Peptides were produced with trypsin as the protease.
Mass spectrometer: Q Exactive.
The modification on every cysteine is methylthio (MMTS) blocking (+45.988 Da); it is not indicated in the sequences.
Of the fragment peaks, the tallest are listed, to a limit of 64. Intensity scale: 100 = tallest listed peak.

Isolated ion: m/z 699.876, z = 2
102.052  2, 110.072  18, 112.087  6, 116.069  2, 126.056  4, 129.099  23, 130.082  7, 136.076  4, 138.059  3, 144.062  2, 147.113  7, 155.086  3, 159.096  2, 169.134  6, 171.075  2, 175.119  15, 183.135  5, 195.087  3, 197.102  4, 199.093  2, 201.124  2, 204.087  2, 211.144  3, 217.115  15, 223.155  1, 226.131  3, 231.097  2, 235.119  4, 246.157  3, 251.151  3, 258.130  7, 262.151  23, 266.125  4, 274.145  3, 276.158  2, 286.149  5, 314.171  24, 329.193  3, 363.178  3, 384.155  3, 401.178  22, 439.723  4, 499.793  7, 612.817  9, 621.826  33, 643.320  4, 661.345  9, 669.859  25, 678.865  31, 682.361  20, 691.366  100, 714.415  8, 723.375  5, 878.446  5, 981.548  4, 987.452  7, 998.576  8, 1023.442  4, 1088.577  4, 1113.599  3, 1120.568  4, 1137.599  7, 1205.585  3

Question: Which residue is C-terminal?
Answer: The residue is arginine (R).

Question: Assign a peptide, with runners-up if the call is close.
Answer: {"REDQRPIIESR": "confident, 99%"}

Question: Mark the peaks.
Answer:
ion	m/z
prec-NH3^2	691.366
y_10^2	621.826
y_2	262.151
b_3	401.178
y_1	175.119
b_10^2	612.817
y_6	714.415
y_8	998.576
y_8^2	499.793
b_9	1137.599
imm R-NH3	112.087
b_2	286.149
b_7-NH3	878.446
y_8-NH3	981.548
b_7-NH3^2	439.723
b_9-NH3	1120.568
int(PI)	211.144
y_9	1113.599
b_3-NH3	384.155

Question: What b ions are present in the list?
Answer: b2, b3, b9 and b10.